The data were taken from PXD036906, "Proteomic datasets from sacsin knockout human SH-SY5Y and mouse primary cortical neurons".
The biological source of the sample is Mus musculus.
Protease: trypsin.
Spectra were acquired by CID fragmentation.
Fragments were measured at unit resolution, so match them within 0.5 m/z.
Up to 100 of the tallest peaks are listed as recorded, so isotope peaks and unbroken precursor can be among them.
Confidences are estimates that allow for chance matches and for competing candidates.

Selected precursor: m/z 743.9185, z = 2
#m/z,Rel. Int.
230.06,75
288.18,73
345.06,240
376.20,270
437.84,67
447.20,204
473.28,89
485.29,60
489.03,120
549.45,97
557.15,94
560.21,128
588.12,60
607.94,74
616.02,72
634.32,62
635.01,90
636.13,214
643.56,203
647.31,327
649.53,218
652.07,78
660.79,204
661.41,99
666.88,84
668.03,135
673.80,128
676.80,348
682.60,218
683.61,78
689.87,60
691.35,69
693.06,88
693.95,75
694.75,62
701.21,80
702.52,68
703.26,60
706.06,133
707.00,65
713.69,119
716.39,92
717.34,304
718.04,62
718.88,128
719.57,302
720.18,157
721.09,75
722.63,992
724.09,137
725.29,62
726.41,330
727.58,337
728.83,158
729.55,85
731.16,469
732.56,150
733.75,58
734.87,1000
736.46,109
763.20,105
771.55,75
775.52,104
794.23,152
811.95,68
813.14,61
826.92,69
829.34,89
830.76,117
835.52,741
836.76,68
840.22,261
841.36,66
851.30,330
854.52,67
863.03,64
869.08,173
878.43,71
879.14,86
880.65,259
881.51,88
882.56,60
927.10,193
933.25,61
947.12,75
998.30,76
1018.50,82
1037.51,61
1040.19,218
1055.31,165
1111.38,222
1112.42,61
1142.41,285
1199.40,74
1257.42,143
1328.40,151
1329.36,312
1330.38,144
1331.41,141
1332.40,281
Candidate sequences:
1. [TMT6plex]-DSGFGFSLAK[TMT6plex] 0.99
Theoretical neutral mass: 1485.8233 Da; Matched intensity: 26%; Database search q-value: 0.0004; Protein: D-beta-hydroxybutyrate dehydrogenase, mitochondrial (Bdh1, Q80XN0); Location: 64-73; Peptide ends: one end was not made by the enzyme; Residues the ladder does not order: none
Ion assignments: precursor-H2O++ (734.87) | y6+ (851.30) | y4+ (647.31) | y9+ (1142.41) | y1+ (376.20) | b6+ (840.22) | b1+ (345.06) | b9+ (1111.38) | b4+ (636.13) | y2+ (447.20) | y8+ (1055.31) | y5+ (794.23) | y3+ (560.21) | b3+ (489.03) | b5+ (693.06) | b6+ isotope (841.36) | b9+ isotope (1112.42) | y8-H2O+ (1037.51)